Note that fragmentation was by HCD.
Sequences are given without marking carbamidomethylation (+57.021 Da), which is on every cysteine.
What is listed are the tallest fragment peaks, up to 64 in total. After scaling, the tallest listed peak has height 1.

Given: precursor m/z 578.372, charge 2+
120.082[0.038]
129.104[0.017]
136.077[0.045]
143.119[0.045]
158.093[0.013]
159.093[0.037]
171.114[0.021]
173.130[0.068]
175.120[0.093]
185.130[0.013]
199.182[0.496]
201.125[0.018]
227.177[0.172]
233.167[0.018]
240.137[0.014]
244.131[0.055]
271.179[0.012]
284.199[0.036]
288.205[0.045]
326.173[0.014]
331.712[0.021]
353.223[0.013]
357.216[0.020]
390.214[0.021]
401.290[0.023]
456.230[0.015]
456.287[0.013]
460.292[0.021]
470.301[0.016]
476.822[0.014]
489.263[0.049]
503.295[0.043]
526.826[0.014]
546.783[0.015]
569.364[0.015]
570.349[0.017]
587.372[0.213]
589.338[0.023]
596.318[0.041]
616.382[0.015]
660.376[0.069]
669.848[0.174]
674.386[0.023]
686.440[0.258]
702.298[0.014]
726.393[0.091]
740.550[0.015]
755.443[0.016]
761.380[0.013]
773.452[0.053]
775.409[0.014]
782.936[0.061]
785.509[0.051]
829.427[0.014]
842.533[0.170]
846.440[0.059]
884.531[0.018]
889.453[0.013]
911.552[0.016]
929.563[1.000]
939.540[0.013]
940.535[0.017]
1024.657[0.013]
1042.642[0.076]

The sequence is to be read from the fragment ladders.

The precursor is at m/z 578.372, its charge is 2+, and its neutral mass is 1154.729 Da.

Reading the y ions from the C-terminus, with water plus a proton (19.018) as the start:
y1 175.120: +156.102 = R
y2 288.205: +113.085 = L/I
y3 401.290: +113.085 = L/I
y4 587.372: +186.082 = W
y5 686.440: +99.068 = V
y6 785.509: +99.069 = V
y7 842.533: +57.024 = G
y8 929.563: +87.030 = S
y9 1042.642: +113.079 = L/I
Between the last y ion and the whole peptide (MH+): 113.09 = L/I

b ladder (N-terminus first), start = proton (1.007):
b2 227.177: +226.170 = a gap consistent with L/I + L/I
b 470.301: +243.124 = a gap that may be D + K, or R + S (this step gives no order)
b 569.364: +99.063 = V

Match: LLSGVVWLIR, calculated mass 1154.718 Da. These steps cannot tell L from I.

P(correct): 0.99
Matched peaks: 175.120 y1, 288.205 y2, 401.290 y3, 587.372 y4, 686.440 y5, 785.509 y6, 842.533 y7, 929.563 y8, 1042.642 y9, 227.177 b2, 470.301 b5, 569.364 b6, 158.093 y1-17, 271.179 y2-17, 570.349 y4-17, 911.552 y8-18, 353.223 b4-18, 199.182 a2, 173.130 internal-LS-28, 201.125 internal-LS, 244.131 internal-SGV, 357.216 internal-LSGV, 159.093 imm W